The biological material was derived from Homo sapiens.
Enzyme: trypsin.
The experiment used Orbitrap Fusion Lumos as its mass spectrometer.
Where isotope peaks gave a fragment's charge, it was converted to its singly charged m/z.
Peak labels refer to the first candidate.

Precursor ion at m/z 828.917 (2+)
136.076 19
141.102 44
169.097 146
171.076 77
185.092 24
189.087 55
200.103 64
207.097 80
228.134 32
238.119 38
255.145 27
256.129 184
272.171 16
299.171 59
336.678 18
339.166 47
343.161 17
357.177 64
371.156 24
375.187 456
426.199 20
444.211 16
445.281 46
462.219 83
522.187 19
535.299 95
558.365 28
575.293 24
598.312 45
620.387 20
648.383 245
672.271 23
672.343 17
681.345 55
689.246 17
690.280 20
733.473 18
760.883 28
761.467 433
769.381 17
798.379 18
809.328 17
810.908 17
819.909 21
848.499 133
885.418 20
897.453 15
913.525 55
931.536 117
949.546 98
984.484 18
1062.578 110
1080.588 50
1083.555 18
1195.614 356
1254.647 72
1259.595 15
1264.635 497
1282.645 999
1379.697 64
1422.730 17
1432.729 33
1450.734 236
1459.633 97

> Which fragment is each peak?
141.10 int. PA-CO | 169.10 int. PA | 185.09 int. SP | 189.09 y2-H2O | 200.10 b2 | 207.10 y2 | 228.13 int. QV | 238.12 int. SPA-H2O | 256.13 int. SPA | 299.17 b3 | 343.16 int. SPAS | 357.18 y4-H2O | 371.16 int. DSPA | 375.19 y4 | 444.21 y5-H2O | 462.22 y5 | 535.30 b5 | 598.31 b11++ | 620.39 a6 | 648.38 b6 | 681.35 b13-H2O++ | 690.28 y7-H2O | 733.47 a7 | 761.47 b7 | 769.38 b15++ | 809.33 y8 | 819.91 precursor-H2O++ | 848.50 b8 | 931.54 b9-H2O | 949.55 b9 | 1062.58 b10-H2O | 1080.59 b10 | 1195.61 b11 | 1254.65 a12 | 1259.60 y12 | 1264.64 b12-H2O | 1282.65 b12 | 1379.70 b13 | 1432.73 b14-H2O | 1450.73 b14

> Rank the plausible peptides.
AQVVHLLSTMDSPAST
Confidence in the match: very high, 99%

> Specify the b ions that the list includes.
b2, b3, b5, b6, b7, b8, b9, b10, b11, b12, b13, b14 and b15.

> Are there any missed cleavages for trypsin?
It has none.

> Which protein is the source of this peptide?
Acetyl-CoA carboxylase 2 (ACACB, O00763), residues 2443 to 2458.

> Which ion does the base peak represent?
Assignment for m/z 1282.645: b12, i.e. the first 12 residues (AQVVHLLSTMDS), charge 1+.